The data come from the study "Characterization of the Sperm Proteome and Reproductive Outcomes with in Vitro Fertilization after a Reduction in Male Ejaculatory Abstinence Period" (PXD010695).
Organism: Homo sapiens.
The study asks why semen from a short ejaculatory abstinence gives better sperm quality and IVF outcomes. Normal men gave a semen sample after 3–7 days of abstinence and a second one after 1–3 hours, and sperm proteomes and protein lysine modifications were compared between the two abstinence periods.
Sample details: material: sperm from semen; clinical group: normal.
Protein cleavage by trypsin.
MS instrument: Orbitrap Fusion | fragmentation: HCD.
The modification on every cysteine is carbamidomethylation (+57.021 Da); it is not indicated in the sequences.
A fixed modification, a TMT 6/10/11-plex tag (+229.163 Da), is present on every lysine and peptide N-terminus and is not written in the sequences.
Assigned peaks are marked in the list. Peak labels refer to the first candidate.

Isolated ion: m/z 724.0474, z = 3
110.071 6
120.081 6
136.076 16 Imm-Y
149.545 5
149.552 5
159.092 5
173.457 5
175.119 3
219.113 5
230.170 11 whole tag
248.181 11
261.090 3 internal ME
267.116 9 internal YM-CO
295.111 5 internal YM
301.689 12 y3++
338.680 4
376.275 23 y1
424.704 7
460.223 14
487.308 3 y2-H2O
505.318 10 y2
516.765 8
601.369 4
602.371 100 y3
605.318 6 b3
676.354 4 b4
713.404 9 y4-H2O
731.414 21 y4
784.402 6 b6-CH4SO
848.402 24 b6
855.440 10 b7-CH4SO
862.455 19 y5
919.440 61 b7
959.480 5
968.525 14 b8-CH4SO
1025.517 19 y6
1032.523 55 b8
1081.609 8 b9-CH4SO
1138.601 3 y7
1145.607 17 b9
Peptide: M[+15.9949]IDAGDALIYMEPEK - almost certain
Modifications: oxidation on M1
Chemical formula: C90[13C]8H158N18[15N]2O30S2
Calculated monoisotopic mass: 2169.1103 Da
Mass error: +4.6 ppm
Explained intensity: 83%
Bonds covered: 11 of 14
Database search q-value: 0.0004
Protein's organism: Homo sapiens